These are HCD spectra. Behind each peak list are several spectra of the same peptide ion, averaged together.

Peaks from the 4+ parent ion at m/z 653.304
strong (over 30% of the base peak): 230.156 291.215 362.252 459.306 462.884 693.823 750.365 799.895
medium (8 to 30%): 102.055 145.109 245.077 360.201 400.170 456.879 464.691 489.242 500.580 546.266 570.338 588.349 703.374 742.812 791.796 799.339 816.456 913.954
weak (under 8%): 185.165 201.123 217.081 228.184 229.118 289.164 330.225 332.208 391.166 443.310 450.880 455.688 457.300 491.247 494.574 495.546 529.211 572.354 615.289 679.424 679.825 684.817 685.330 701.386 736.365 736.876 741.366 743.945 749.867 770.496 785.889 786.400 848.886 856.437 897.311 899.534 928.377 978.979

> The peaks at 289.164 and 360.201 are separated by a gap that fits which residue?
The gap amounts to 71.037; the matching residue is alanine (A) at residue mass 71.037.

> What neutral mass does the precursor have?
2609.187 Da = 4 × (m/z − 1.00728).

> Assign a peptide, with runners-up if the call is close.
[iTRAQ4plex]-GSAEGS[Phospho]S[Phospho]DEEGK[iTRAQ4plex]LVIDEPAK[iTRAQ4plex]
Reliability: 99%
Also possible: -

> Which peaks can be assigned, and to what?
291.215: y1 +K[iTRAQ4plex], 362.252: y2 +A, 459.306: y3 +P, 230.156: y3^2, 588.349: y4 +E, 703.374: y5 +D, 816.456: y6 +I, 679.424: y10^2, 743.945: y11^2 +E, 289.164: b2 +[iTRAQ4plex]-GS, 360.201: b3 +A, 489.242: b4 +E, 546.266: b5 +G, 791.796: b12^2, 570.338: y4-18, 615.289: b6-98, 897.311: b8-98, 742.812: b12-98^2, 848.886: b14-98^2, 332.208: a3, 201.123: internal-ID-28, 217.081: internal-DE-28, 229.118: internal-ID, 245.077: internal-DE, 330.225: internal-GK[iTRAQ4plex], 443.310: internal-GK[iTRAQ4plex]L, 572.354: internal-EGK[iTRAQ4plex]L, 102.055: imm. E, 145.109: cleaved tag